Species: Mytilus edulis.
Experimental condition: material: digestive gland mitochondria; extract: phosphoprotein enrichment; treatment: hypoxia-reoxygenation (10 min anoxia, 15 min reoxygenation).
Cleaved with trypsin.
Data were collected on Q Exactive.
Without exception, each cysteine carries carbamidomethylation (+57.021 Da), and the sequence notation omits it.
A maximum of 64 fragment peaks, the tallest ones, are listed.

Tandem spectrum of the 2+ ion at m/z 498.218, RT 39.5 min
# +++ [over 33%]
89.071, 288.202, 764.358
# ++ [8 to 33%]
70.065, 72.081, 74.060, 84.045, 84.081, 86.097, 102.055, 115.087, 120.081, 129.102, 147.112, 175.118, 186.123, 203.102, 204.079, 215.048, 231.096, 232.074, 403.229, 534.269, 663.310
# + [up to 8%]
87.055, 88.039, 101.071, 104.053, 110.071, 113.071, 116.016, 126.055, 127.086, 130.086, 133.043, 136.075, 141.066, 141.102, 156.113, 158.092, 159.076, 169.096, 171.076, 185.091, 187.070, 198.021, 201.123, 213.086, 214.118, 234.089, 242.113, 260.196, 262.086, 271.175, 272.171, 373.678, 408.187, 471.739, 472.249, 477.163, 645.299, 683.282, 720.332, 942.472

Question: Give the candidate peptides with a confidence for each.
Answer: ACTEMDIR (99%)

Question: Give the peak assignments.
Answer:
175.118 → y1
288.202 → y2
403.229 → y3
534.269 → y4
663.310 → y5
764.358 → y6
232.074 → b2
158.092 → y1-NH3
271.175 → y2-NH3
645.299 → y5-H2O
373.678 → y6-H2O++
204.079 → a2
203.102 → internal TE-CO
213.086 → internal TE-H2O
231.096 → internal TE
234.089 → internal CT-CO
262.086 → internal CT
477.163 → internal TEMD
74.060 → imm(T)
84.045 → imm(E-H2O)
86.097 → imm(L/I)
88.039 → imm(D)
102.055 → imm(E)
104.053 → imm(M)
133.043 → imm(C(cam))

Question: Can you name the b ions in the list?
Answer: b2.

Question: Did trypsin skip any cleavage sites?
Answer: Zero.